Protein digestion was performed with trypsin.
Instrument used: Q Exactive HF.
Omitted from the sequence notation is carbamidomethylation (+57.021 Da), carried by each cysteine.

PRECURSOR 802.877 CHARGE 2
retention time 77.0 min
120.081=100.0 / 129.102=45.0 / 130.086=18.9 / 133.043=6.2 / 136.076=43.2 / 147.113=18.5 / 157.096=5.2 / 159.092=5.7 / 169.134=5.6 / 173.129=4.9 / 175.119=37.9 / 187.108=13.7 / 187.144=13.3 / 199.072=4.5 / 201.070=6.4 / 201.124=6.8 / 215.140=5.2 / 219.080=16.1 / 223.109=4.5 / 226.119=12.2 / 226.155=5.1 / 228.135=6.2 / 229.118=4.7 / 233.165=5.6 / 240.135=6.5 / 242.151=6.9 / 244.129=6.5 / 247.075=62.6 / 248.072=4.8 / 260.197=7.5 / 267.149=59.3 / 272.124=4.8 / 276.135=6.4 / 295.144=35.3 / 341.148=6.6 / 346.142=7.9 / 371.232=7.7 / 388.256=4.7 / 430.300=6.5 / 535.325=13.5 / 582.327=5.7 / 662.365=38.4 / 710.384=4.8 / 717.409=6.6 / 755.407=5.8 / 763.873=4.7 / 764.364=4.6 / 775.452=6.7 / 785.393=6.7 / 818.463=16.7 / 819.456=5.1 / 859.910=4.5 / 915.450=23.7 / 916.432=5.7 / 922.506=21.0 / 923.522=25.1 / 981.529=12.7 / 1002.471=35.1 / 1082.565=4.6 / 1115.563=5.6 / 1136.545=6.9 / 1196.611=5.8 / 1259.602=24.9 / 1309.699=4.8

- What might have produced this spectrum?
  MDVGSLSCGYFQIK
Confidence in the match: secure, 99%

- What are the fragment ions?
  147.113 [y1], 260.197 [y2], 388.256 [y3], 535.325 [y4], 755.407 [y6], 915.450 [y7], 1002.471 [y8], 1115.563 [y9], 1259.602 [y11], 247.075 [b2], 346.142 [b3], 129.102 [y1-H2O], 130.086 [y1-NH3], 371.232 [y3-NH3], 219.080 [a2], 157.096 [int VG], 173.129 [int SL-CO], 201.124 [int SL], 226.119 [int VGS-H2O], 242.151 [int QI], 244.129 [int VGS], 248.072 [int SC], 272.124 [int DVG], 276.135 [int FQ], 120.081 [immonium F], 133.043 [immonium C(cam)], 136.076 [immonium Y]